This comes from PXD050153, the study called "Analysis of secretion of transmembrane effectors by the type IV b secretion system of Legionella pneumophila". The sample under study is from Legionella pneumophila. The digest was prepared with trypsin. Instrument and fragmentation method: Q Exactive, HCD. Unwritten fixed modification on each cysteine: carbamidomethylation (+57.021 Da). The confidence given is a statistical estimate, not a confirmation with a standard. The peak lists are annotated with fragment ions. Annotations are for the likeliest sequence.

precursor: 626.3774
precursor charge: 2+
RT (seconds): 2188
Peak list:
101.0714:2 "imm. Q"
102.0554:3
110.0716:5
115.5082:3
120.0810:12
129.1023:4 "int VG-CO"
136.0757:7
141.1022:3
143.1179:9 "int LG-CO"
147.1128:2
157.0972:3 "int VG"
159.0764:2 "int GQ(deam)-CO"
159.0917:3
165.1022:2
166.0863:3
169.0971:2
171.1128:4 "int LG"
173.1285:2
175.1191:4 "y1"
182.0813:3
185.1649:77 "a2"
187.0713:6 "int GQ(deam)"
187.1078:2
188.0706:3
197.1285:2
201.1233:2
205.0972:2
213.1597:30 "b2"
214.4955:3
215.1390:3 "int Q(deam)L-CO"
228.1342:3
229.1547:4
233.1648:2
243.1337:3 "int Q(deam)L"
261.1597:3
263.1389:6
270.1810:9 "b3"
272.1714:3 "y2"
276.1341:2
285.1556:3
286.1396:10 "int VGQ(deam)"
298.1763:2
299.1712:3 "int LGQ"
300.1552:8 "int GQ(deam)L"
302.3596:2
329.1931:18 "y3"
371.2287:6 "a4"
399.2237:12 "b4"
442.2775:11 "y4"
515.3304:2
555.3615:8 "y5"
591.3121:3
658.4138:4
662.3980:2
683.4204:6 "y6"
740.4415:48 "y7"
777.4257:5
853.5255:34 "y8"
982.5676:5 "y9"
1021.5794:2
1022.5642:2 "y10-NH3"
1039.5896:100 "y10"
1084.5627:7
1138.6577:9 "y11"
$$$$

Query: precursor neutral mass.
1250.740 Da, the result of (m/z minus 1.00728) times 2.

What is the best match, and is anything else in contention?
IVGQ(deam)LGQILGPR - 0.99

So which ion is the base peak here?
The signal at m/z 1039.5896 is annotated y10: the last 10 residues (GQLGQILGPR), charge 1+.

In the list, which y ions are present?
y1, y2, y3, y4, y5, y6, y7, y8, y9, y10 and y11.